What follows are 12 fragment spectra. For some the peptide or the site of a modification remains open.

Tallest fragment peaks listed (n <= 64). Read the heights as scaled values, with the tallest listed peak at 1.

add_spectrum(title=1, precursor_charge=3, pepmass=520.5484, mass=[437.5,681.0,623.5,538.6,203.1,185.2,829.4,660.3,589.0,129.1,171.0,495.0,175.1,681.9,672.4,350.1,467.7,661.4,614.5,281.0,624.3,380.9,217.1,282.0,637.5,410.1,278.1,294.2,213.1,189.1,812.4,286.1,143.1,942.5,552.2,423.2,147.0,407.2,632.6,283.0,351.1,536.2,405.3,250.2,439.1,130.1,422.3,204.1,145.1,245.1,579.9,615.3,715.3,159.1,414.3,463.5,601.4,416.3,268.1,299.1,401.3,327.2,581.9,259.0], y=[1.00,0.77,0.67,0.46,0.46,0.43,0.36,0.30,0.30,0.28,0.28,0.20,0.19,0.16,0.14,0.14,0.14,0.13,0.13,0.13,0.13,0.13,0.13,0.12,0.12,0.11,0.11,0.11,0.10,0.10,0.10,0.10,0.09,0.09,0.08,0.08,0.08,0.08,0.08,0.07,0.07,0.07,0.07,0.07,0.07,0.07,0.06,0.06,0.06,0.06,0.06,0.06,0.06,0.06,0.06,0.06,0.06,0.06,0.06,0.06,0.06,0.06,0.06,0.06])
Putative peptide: TDS[Phospho]TSDGRPAWMR
Certainty: 55%
Next best: TDST[Phospho]SDGRPAWMR 30%; TDSTS[Phospho]DGRPAWMR 10%
Localization is not certain.
Protein's organism: Mus musculus
Annotated peaks for the leading candidate:
ion	m/z
imm W	159.1
y1	175.1
a2	189.1
b2	217.1
b3-H3PO4	286.1
y7++	437.5
y8++	495.0
y9++	538.6
y10++	589.0
y11-H3PO4++	623.5
y5	660.3
y5 M+1	661.4
y11++	672.4
y12-H3PO4++	681.0

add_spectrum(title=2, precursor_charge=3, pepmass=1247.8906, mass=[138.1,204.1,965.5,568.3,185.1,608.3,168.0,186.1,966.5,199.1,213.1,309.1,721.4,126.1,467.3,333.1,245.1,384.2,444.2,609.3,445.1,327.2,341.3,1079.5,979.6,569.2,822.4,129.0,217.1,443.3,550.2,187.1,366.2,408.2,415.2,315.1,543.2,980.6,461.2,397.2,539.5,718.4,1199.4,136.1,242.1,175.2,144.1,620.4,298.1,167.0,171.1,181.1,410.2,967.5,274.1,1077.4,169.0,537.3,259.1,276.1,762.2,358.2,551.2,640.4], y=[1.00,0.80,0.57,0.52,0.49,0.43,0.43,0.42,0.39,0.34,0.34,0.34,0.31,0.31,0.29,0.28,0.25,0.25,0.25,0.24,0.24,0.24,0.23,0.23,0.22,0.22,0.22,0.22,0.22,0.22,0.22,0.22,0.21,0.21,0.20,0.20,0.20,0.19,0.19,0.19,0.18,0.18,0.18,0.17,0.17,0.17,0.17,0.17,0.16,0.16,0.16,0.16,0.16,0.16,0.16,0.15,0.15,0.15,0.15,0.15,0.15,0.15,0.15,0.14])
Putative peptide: unknown

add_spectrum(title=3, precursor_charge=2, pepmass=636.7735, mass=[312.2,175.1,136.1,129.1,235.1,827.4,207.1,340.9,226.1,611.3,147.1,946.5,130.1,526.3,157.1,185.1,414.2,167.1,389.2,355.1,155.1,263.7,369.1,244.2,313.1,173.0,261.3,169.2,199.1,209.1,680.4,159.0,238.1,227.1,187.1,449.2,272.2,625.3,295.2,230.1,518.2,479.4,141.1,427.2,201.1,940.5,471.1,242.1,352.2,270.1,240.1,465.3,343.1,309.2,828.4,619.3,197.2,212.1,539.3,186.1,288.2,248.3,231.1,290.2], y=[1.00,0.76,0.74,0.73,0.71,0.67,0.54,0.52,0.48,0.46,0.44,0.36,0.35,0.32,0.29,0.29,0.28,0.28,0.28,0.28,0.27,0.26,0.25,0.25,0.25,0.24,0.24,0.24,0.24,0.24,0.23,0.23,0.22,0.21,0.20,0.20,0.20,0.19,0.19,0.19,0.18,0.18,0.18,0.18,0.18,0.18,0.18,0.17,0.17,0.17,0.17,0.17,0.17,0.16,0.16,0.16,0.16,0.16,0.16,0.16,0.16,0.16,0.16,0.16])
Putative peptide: YALFS[Phospho]PSDHR
Certainty: 99%
Next best: nothing close
Modifications: phosphorylation on S5; Chemical formula: C54H78N15O19P; Calculated monoisotopic mass: 1271.5336 Da; Error: -0.9 ppm; Bond coverage: 5 of 9; Protein's organism: Mus musculus
Annotated peaks:
ion	m/z
y1-H2O	157.1
y1	175.1
a2	207.1
b2	235.1
y2-NH3	295.2
y2	312.2
y6-H3PO4++	340.9
y3	427.2
y5	611.3
y6-H3PO4	680.4
y7-H3PO4	827.4
y8-H3PO4	940.5

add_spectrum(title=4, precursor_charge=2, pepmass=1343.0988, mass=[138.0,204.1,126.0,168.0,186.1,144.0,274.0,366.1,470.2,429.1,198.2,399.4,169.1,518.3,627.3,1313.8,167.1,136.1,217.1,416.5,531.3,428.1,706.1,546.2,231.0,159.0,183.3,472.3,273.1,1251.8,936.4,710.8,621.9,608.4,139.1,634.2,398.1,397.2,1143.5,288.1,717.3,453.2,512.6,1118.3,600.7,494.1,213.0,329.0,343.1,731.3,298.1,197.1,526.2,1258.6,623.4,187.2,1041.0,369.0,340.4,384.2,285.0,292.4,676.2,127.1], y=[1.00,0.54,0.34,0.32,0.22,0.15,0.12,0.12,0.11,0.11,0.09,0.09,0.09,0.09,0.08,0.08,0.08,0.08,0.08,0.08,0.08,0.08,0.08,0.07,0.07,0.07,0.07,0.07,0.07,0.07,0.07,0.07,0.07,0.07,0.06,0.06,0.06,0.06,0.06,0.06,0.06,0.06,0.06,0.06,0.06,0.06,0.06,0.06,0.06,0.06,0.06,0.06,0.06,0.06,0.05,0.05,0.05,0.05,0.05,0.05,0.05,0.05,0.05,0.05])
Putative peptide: unknown

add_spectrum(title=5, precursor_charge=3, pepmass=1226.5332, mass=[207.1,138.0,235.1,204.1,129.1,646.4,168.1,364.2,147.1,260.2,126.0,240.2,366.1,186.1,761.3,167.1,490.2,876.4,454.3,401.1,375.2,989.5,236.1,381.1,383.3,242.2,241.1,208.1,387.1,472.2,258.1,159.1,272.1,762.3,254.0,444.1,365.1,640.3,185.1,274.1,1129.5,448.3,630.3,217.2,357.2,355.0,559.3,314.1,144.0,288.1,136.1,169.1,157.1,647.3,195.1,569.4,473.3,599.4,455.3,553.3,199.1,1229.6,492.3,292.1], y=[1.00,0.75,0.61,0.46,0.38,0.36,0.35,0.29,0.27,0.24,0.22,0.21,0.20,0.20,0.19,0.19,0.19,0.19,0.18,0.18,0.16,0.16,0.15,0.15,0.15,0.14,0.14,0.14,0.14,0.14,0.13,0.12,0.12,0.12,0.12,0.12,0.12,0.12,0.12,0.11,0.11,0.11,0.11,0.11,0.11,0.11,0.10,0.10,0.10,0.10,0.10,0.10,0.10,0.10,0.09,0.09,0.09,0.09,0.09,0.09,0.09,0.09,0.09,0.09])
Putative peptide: unidentified

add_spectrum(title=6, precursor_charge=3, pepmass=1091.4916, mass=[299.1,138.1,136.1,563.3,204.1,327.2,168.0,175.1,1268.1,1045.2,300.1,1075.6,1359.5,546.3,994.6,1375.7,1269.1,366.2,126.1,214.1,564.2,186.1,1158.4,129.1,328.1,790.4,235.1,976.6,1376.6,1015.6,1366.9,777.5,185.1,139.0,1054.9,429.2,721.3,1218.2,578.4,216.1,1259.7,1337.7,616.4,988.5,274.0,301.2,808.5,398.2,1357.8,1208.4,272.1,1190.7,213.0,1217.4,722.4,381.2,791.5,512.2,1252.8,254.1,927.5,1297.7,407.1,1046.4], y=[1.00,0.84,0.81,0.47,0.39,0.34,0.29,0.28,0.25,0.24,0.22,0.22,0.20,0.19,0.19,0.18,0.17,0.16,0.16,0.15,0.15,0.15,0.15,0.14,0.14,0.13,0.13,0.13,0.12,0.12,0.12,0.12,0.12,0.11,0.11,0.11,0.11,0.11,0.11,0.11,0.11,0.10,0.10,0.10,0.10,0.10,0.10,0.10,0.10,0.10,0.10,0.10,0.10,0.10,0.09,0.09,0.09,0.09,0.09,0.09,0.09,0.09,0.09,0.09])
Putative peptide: none found

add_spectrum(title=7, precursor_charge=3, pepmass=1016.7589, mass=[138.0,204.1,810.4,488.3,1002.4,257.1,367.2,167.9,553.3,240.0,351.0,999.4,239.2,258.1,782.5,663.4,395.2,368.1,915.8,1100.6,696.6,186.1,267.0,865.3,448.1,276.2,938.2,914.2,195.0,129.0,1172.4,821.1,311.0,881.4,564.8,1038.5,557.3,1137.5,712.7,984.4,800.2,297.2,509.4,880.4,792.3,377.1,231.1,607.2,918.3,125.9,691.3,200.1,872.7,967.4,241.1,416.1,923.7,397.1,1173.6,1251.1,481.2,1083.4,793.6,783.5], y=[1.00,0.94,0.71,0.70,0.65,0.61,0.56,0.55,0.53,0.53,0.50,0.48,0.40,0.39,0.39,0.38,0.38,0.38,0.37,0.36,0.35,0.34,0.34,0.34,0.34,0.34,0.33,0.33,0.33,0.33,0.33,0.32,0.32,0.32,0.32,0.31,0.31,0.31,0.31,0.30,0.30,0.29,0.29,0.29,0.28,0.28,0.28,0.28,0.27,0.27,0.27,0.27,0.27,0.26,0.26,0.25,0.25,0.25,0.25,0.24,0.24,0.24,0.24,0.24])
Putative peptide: not identified

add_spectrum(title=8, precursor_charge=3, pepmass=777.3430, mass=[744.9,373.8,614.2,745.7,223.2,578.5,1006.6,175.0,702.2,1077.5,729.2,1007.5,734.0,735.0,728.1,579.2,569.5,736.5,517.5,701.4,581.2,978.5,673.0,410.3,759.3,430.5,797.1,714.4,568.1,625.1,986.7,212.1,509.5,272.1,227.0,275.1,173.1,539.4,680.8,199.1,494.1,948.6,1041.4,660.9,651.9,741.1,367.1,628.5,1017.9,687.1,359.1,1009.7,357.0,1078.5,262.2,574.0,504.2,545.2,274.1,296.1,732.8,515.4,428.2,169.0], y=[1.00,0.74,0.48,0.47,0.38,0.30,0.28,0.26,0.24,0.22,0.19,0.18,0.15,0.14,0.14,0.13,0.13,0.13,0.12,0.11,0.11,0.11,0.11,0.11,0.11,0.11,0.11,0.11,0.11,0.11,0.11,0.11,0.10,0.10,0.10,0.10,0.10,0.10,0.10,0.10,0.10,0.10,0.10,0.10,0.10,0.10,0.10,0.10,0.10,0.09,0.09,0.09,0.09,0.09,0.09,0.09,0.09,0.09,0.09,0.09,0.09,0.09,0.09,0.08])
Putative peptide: no peptide assigned

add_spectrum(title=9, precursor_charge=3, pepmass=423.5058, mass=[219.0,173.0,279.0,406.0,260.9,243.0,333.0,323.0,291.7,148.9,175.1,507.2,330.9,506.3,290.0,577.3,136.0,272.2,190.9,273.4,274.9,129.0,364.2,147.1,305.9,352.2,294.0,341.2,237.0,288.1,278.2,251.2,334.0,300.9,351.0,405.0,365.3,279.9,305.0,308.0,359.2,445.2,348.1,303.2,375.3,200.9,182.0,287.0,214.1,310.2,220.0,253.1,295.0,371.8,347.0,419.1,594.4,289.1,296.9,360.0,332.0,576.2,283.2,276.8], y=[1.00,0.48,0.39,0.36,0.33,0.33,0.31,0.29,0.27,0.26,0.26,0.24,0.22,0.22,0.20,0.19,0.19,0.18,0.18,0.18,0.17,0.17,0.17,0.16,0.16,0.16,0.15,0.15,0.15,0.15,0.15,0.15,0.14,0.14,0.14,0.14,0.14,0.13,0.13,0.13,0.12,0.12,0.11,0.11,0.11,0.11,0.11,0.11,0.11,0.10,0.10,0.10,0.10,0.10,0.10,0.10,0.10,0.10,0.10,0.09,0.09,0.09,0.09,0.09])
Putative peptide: RHS[Phospho]SGSASEDR
Certainty: 45%
Next best: RHSSGS[Phospho]ASEDR 30%; RHSS[Phospho]GSASEDR 20%
Localization is not certain.
Protein's organism: Mus musculus
Annotated peaks for the leading candidate:
ion	m/z
y1	175.1
y2	290.0
b5++	303.2
y3	419.1
y4	506.3
y5	577.3

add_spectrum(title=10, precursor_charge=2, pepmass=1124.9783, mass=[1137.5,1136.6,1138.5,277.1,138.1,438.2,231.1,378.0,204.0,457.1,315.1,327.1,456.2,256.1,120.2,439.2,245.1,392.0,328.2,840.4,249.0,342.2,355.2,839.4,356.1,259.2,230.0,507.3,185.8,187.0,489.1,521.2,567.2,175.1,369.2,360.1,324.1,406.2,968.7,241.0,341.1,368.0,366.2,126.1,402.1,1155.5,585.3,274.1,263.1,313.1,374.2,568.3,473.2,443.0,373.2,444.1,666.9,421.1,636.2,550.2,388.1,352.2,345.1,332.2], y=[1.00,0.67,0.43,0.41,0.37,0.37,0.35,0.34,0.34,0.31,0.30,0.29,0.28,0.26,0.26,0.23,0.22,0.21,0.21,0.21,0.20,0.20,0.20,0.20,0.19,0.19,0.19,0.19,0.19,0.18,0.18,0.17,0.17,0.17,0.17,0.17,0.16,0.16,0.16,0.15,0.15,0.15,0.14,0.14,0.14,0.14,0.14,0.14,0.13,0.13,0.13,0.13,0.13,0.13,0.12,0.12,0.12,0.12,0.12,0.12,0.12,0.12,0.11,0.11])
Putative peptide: ADSVAGAIQSDPAEGS[Phospho]QESHGR
Certainty: 75%
Next best: ADSVAGAIQS[Phospho]DPAEGSQESHGR 20%
Localization is not certain.
Protein's organism: Mus musculus
Annotated peaks for the leading candidate:
ion	m/z
y1	175.1
b3-H2O	256.1
b3	274.1
a4	345.1
y3-NH3	352.2
b4-H2O	355.2
y3	369.2
b4	373.2
y4-H2O	438.2
y4	456.2
a6	473.2
y5-H2O	567.2
y5	585.3
y8-H3PO4 or y15++	839.4
y11-H3PO4	1136.6
y10	1137.5
y10 M+1	1138.5

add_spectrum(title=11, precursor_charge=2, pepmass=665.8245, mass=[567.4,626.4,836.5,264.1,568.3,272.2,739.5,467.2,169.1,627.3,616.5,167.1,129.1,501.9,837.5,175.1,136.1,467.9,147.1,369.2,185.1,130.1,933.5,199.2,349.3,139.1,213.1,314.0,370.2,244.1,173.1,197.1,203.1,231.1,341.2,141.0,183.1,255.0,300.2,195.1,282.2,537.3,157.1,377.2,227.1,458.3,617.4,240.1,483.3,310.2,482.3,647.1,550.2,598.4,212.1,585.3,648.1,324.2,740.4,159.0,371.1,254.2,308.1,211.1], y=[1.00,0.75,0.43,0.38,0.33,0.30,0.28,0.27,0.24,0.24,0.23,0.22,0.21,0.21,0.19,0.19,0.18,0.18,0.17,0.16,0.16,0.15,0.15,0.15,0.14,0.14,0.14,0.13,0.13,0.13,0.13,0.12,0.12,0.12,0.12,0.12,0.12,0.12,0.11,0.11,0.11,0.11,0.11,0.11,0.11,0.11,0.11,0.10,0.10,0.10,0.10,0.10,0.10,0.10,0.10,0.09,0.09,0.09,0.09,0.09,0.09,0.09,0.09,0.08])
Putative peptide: TES[Phospho]PPLPASVPR
Certainty: 98%
Next best: nothing close
Modifications: phosphorylation on S3; Chemical formula: C55H92N15O21P; Calculated monoisotopic mass: 1329.6330 Da; Error: +1.1 ppm; Bond coverage: 8 of 11; Protein's organism: Mus musculus
Annotated peaks:
ion	m/z
y1-H2O	157.1
y1	175.1
a2	203.1
b2-H2O	213.1
b2	231.1
y2-H2O	254.2
y2	272.2
b3-H3PO4	300.2
y4	458.3
a4 or y9++	467.2
y6	626.4
y6 M+1	627.3
y7	739.5
y7 M+1	740.4
y8	836.5
y8 M+1	837.5
y9	933.5

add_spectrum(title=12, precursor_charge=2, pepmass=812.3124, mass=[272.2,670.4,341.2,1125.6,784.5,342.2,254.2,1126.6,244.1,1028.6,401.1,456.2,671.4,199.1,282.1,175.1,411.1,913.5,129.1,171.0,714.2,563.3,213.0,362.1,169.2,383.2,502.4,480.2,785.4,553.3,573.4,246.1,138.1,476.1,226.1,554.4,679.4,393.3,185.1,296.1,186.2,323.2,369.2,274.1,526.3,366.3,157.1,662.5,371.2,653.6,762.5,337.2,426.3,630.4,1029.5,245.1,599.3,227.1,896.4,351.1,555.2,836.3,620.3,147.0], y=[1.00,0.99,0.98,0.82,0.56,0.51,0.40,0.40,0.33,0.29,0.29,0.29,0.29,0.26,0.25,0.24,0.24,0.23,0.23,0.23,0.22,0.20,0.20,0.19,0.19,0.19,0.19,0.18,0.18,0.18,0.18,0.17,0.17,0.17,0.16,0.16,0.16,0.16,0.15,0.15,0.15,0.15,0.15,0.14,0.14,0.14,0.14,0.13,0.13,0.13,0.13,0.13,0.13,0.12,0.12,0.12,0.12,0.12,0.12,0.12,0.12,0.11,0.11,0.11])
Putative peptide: DS[Phospho]SEPDENPATEPR
Certainty: 60%
Next best: DSS[Phospho]EPDENPATEPR 40%
Localization is not certain.
Protein's organism: Mus musculus
Annotated peaks for the leading candidate:
ion	m/z
y1-H2O	157.1
y1	175.1
b2-H3PO4	185.1
y2-H2O	254.2
y2 or b3-H3PO4	272.2
y3-H2O	383.2
y3 or b4-H3PO4	401.1
y4	502.4
y5	573.4
y6	670.4
y6 M+1	671.4
y7	784.5
y7 M+1	785.4
y8	913.5
y9	1028.6
y9 M+1	1029.5
y10	1125.6
y10 M+1	1126.6

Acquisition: Derived from Mus musculus. The instrument used was Orbitrap Fusion Lumos. Fragments were measured at unit resolution, so match them within 0.5 m/z.